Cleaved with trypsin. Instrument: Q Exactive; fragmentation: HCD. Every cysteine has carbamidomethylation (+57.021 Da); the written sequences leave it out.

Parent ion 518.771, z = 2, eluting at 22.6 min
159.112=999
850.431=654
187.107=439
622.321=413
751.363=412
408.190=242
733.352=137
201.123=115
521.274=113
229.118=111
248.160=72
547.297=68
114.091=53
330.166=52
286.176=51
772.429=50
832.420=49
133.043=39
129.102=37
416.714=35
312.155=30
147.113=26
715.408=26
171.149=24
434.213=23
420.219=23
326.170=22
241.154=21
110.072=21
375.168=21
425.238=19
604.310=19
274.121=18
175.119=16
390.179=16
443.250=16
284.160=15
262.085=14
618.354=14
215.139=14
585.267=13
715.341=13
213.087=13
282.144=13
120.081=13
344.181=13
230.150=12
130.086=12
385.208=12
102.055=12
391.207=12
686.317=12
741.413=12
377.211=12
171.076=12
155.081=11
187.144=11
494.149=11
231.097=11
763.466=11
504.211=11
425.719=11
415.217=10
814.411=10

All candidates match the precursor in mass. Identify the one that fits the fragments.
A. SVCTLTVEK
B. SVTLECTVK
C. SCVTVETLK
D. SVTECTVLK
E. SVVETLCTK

Chosen: E (SVVETLCTK).

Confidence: near certain, 99%
Assigned peaks: immonium E 102.055, y1-18 129.102, y1-17 130.086, immonium C(cam) 133.043, y1 147.113, a2 159.112, b2 187.107, int(TL-28) 187.144, int(VE-28) 201.123, int(ET-18) 213.087, int(TL) 215.139, int(VE) 229.118, y2-18 230.150, int(ET) 231.097, y2 248.160, int(CT) 262.085, int(LC) 274.121, b3 286.176, int(VET-18) 312.155, int(ETL-18) 326.170, int(VET) 330.166, int(ETL) 344.181, int(TLC) 375.168, y3-18 390.179, y3 408.190, b4 415.217, y7-18^2+ 416.714, y7^2+ 425.719, int(VETL) 443.250, int(ETLC) 504.211, y4 521.274, y5-18 604.310, y5 622.321, y6-18 733.352, y6 751.363, y7-18 832.420, y7 850.431